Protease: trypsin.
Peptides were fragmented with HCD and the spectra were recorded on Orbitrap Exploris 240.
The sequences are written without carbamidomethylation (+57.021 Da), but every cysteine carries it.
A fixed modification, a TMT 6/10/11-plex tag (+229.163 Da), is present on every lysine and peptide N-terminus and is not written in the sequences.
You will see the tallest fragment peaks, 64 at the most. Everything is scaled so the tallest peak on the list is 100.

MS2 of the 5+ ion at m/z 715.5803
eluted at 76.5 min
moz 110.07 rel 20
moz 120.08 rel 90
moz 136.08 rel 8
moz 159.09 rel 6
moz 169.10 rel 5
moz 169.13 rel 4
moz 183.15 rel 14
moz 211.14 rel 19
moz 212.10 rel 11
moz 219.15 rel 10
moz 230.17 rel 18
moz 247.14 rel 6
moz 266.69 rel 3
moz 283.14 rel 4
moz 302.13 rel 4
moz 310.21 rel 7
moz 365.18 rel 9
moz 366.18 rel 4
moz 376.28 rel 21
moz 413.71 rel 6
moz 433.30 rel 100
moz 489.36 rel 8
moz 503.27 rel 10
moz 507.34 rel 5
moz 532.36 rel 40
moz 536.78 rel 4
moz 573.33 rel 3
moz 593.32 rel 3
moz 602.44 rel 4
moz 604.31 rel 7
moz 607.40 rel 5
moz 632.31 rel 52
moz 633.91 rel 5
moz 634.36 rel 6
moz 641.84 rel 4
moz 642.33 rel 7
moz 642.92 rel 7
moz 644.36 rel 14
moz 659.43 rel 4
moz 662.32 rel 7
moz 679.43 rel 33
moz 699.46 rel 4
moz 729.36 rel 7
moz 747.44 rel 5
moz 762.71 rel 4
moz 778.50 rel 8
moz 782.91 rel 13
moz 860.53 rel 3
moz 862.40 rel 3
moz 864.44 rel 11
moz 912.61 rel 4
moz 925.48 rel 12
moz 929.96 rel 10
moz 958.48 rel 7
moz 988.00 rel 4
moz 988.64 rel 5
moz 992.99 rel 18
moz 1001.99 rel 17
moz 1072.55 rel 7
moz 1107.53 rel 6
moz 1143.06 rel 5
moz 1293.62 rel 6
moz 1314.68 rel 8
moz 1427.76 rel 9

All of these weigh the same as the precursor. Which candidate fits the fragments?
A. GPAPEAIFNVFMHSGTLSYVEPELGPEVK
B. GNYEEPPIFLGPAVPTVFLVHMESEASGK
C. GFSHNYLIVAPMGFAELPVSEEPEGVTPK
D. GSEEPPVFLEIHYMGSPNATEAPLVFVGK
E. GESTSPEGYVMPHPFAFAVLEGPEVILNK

Candidate D.

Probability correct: 99%
Ion assignments: [(110.07, "imm(H)"), (120.08, "imm(F)"), (136.08, "imm(Y)"), (169.10, "int(AP)"), (183.15, "int(PL-CO)"), (211.14, "int(PL)"), (212.10, "int(PN)"), (219.15, "int(VF-CO)"), (230.17, "cleaved tag"), (247.14, "int(VF)"), (266.69, "y3++"), (283.14, "int(PNA)"), (302.13, "int(ATE)"), (310.21, "int(PLV)"), (376.28, "y1"), (433.30, "y2"), (503.27, "b3"), (532.36, "y3"), (604.31, "a4"), (632.31, "b4"), (679.43, "y4"), (729.36, "b5"), (778.50, "y5"), (782.91, "b12++"), (864.44, "b13++"), (925.48, "b7"), (929.96, "b14++"), (958.48, "b15++"), (988.64, "y7"), (992.99, "b16-H2O++"), (1001.99, "b16++"), (1072.55, "b8"), (1107.53, "b18++"), (1143.06, "b19++"), (1293.62, "b22++"), (1314.68, "b10"), (1427.76, "b11")]